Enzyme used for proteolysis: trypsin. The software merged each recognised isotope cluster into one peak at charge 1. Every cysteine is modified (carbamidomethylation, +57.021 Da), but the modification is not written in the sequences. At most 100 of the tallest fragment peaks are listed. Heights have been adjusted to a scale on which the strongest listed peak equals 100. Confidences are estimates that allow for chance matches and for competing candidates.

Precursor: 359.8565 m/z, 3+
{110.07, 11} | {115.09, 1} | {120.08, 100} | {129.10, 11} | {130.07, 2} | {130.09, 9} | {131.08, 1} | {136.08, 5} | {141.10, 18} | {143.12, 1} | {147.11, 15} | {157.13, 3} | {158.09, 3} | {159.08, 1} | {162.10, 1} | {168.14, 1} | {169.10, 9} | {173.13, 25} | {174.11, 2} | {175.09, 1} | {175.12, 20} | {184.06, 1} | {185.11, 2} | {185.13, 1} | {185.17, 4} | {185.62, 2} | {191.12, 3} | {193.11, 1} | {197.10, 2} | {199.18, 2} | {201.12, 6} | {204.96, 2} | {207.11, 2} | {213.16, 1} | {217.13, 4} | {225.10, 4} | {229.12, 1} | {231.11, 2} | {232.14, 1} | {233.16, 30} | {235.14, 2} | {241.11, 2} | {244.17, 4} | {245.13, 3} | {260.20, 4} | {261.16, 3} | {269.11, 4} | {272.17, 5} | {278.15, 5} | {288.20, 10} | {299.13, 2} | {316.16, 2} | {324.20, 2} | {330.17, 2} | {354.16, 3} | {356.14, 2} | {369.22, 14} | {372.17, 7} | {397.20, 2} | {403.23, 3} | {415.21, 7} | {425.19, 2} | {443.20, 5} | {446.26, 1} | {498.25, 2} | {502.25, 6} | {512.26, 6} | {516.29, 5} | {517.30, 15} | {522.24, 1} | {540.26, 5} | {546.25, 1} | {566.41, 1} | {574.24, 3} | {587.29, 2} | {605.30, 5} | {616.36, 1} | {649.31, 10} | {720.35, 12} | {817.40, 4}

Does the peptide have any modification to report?
Modifications to report: none.

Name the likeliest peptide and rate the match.
FLPAFSHMK, 0.99

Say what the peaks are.
120.08 (Imm-F), 233.16 (a2), 141.10 (internal-PA-28), 147.11 (y1), 720.35 (y6), 129.10 (y1-18), 110.07 (Imm-H), 649.31 (y5), 169.10 (internal-PA), 130.09 (y1-17), 415.21 (y3), 372.17 (internal-FSH), 502.25 (y4), 278.15 (y2), 540.26 (internal-PAFSH), 443.20 (internal-AFSH), 225.10 (internal-SH), 269.11 (internal-HM), 817.40 (y7), 354.16 (internal-FSH-18), 261.16 (b2), 356.14 (internal-SHM), 197.10 (internal-SH-28), 241.11 (internal-HM-28), 316.16 (internal-PAF)

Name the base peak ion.
Peak m/z 120.08 -> Imm-F: the immonium ion of phenylalanine.

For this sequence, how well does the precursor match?
Since the calculated m/z is 359.8565, the error works out to 0.0 ppm.

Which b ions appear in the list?
b2.